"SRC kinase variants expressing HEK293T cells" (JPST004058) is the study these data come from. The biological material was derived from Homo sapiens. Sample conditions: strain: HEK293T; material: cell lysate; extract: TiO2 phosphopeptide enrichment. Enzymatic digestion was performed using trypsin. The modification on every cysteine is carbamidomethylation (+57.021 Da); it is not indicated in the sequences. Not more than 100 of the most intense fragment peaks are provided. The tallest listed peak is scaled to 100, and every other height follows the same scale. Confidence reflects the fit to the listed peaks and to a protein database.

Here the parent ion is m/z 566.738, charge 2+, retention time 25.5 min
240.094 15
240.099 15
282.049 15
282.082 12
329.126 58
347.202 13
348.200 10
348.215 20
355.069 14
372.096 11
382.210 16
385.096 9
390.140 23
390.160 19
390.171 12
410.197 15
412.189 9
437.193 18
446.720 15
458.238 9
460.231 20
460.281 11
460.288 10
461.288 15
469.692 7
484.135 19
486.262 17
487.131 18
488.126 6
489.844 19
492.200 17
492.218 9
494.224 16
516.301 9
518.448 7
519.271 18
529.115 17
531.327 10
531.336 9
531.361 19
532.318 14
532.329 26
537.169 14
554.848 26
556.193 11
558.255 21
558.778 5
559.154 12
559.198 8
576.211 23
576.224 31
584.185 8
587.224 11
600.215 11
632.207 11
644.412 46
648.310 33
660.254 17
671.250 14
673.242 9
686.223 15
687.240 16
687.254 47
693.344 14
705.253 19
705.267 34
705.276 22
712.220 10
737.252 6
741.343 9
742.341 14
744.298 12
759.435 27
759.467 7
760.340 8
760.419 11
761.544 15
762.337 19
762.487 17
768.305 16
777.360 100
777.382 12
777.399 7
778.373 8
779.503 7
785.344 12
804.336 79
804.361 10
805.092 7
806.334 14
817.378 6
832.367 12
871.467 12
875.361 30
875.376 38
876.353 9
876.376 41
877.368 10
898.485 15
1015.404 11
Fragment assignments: 240.10 = b2-H2O, 390.14 = y2, 559.20 = y3-NH3, 576.22 = y3, 687.25 = y4-H2O, 705.27 = y4, 804.34 = y5, 875.38 = y6, 876.38 = y6 13C
Proposed sequence: EQAVEWY(ph)K
Reliability: confident
Competing matches: none
Modified residues: phosphorylation on Y7
Chemical formula: C49H70N11O18P
Bonds covered: 5 of 7
From protein: Spastin (SPAST, Q9UBP0)
Protein positions: 143-150
Taxon: Homo sapiens
Observed mass: 1131.461 Da
Residues whose order the peaks leave open: E1-Q2, Y7-K8